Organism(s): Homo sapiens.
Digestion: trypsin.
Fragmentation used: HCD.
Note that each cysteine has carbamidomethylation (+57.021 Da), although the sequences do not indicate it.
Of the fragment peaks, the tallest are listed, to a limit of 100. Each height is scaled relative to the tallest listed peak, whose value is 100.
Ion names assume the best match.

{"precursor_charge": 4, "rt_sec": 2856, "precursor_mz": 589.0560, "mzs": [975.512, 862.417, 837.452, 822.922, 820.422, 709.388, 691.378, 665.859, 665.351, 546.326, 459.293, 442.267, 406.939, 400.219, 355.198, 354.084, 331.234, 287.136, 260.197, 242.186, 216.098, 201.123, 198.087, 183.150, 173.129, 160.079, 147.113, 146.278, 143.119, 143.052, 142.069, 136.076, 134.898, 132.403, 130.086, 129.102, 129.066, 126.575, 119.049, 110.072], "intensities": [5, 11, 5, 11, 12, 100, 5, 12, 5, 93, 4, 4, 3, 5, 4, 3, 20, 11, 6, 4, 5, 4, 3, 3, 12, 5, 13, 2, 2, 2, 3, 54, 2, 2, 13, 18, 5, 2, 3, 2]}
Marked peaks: 110.072 [imm. H]; 129.102 [y1-H2O]; 130.086 [y1-NH3]; 136.076 [imm. Y]; 147.113 [y1]; 198.087 [internal SQ-H2O]; 216.098 [internal SQ]; 242.186 [y2-H2O]; 260.197 [y2]; 287.136 [internal SQA]; 331.234 [y3]; 355.198 [y6 2+]; 400.219 [internal SQAL]; 442.267 [y4-NH3]; 459.293 [y4]; 546.326 [y5]; 691.378 [y6-H2O]; 709.388 [y6]; 820.422 [y7-NH3]; 837.452 [y7]; 862.417 [y14-H2O 2+]
ID: (carb)-KPLMVIHHLEDCQYSQALK
Match confidence: strong, 90%
Modified residues: carbamylation on the N-terminus
Elemental formula: C103H165N29O30S2
Precursor mass error: +9.8 ppm
Matched intensity: 82%
Source protein: Anterior gradient protein 3 (AGR3, Q8TD06)
Residues the ladder does not order: K1-C12